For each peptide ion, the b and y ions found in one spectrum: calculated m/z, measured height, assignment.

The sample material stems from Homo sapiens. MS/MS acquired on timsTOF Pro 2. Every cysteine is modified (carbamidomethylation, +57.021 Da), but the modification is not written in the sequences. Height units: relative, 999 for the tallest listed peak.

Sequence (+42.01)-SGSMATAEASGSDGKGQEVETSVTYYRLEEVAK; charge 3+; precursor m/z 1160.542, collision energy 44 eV
577.229 : 999 <b6>
636.335 : 244 <y10++>
648.266 : 155 <b7>
729.385 : 444 <y12++>
777.308 : 122 <b8>
1143.584 : 644 <y20++>
1155.505 : 144 <b24++>
1316.641 : 466 <y24++>
1352.159 : 222 <y25++>
1416.680 : 111 <y26++>
1452.199 : 377 <y27++>
1502.723 : 333 <y28++>
1582.204 : 111 <b30++>

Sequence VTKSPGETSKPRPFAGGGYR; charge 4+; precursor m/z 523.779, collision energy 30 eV
412.706 : 466 <y8++>
416.250 : 306 <b4>
509.247 : 172 <y5>
539.283 : 999 <y10++>
580.284 : 147 <y6>
603.331 : 325 <y11++>
646.847 : 809 <y12++>
697.370 : 429 <y13++>
699.367 : 294 <b7>
761.892 : 245 <y14++>
790.402 : 834 <y15++>
824.405 : 374 <y8>
838.929 : 705 <y16++>
882.445 : 270 <y17++>

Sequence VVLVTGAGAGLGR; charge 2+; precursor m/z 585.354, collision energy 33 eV
312.228 : 139 <b3>
402.246 : 218 <y4>
411.297 : 218 <b4>
473.283 : 160 <y5>
512.344 : 122 <b5>
530.305 : 344 <y6>
601.342 : 243 <y7>
658.363 : 529 <y8>
759.411 : 999 <y9>
858.479 : 550 <y10>
971.563 : 243 <y11>
1070.632 : 84 <y12>

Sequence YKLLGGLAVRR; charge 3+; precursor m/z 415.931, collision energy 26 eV
292.166 : 415 <b2>
331.220 : 219 <y2>
336.219 : 265 <y6++>
364.730 : 210 <y7++>
421.272 : 502 <y8++>
477.814 : 999 <y9++>
501.326 : 173 <y4>
541.861 : 470 <y10++>
614.410 : 182 <y5>
671.431 : 182 <y6>
728.453 : 347 <y7>
816.498 : 50 <b8>
841.537 : 91 <y8>

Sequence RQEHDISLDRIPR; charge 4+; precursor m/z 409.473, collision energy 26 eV
271.182 : 722 <y4++>
272.172 : 642 <y2>
333.651 : 633 <b5++>
385.256 : 740 <y3>
414.210 : 794 <b3>
428.754 : 705 <y7++>
485.296 : 999 <y8++>
542.809 : 196 <y9++>
551.268 : 205 <b4>
666.295 : 785 <b5>
682.357 : 259 <b11++>

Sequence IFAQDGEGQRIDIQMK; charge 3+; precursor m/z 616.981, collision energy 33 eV
261.160 : 266 <b2>
278.153 : 609 <y2>
406.212 : 247 <y3>
519.296 : 856 <y4>
544.798 : 533 <y9++>
609.319 : 799 <y10++>
634.323 : 95 <y5>
637.830 : 904 <y11++>
695.343 : 533 <y12++>
759.372 : 247 <y13++>
794.891 : 590 <y14++>
868.425 : 999 <y15++>
903.508 : 361 <y7>
1031.567 : 105 <y8>
1088.588 : 105 <y9>
1330.639 : 209 <b12>
1389.679 : 304 <y12>
1588.775 : 428 <y14>

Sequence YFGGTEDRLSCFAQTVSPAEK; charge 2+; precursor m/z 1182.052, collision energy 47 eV
347.193 : 999 <y3>
444.245 : 841 <y4>
926.400 : 657 <b8>
1433.615 : 683 <b12>
1632.711 : 289 <b14>

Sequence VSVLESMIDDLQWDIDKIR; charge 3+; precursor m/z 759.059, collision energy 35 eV
288.203 : 191 <y2>
399.260 : 76 <b4>
531.325 : 275 <y4>
537.291 : 999 <y8++>
615.335 : 191 <b6>
759.436 : 473 <y6>
830.922 : 701 <y13++>
874.438 : 557 <y14++>
938.959 : 511 <y15++>
945.515 : 389 <y7>
995.501 : 84 <y16++>
1045.035 : 160 <y17++>
1330.656 : 160 <b12>
1416.712 : 84 <y11>

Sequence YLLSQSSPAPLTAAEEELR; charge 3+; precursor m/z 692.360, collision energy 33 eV
277.155 : 455 <b2>
288.203 : 259 <y2>
373.688 : 714 <y6++>
459.730 : 722 <y8++>
477.271 : 651 <b4>
546.288 : 518 <y4>
564.798 : 696 <y10++>
605.329 : 98 <b5>
648.843 : 196 <y12++>
675.331 : 999 <y5>
692.361 : 98 <b6>
746.368 : 553 <y6>
817.405 : 651 <y7>
918.453 : 428 <y8>
947.483 : 107 <b9>
1031.537 : 384 <y9>
1128.589 : 89 <y10>
1296.679 : 366 <y12>

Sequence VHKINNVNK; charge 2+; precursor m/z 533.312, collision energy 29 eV
237.135 : 311 <b2>
261.156 : 999 <y2>
360.224 : 143 <y3>
474.267 : 467 <y4>
478.314 : 636 <b4>
588.310 : 921 <y5>
701.394 : 675 <y6>
706.399 : 558 <b6>
829.489 : 921 <y7>

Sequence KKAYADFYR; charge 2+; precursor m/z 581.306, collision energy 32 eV
485.251 : 584 <y3>
491.298 : 449 <b4>
600.278 : 258 <y4>
671.315 : 135 <y5>
834.378 : 662 <y6>
905.415 : 999 <y7>
1033.510 : 775 <y8>

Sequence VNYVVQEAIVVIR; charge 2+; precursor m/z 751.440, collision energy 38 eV
288.203 : 314 <y2>
377.182 : 999 <b3>
387.271 : 243 <y3>
476.250 : 492 <b4>
486.340 : 557 <y4>
575.319 : 649 <b5>
599.424 : 478 <y5>
670.461 : 414 <y6>
703.377 : 243 <b6>
799.504 : 450 <y7>
903.457 : 78 <b8>
927.562 : 528 <y8>
1026.631 : 492 <y9>
1125.699 : 400 <y10>
1288.762 : 293 <y11>
1402.805 : 535 <y12>

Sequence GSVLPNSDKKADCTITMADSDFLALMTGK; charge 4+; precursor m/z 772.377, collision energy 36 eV
244.129 : 138 <b3>
305.182 : 176 <y3>
310.675 : 360 <y6++>
357.213 : 360 <b4>
436.222 : 562 <y4>
440.752 : 256 <y8++>
549.301 : 100 <b11++>
549.307 : 161 <y5>
620.344 : 999 <y6>
733.428 : 505 <y7>
770.368 : 111 <b8>
793.896 : 234 <b15++>
807.399 : 153 <y15++>
880.496 : 168 <y8>
909.940 : 96 <b17++>
995.523 : 138 <y9>
1002.972 : 138 <b19++>
1046.488 : 222 <b20++>
1082.555 : 42 <y10>
1095.018 : 96 <y20++>
1104.001 : 283 <b21++>
1177.536 : 50 <b22++>
1197.582 : 38 <y11>
1234.078 : 84 <b23++>
1268.619 : 115 <y12>
1269.596 : 184 <b24++>
1500.707 : 111 <y14>

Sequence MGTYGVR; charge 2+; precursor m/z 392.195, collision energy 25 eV
290.117 : 168 <b3>
331.209 : 385 <y3>
494.272 : 326 <y4>
595.320 : 226 <y5>
652.341 : 999 <y6>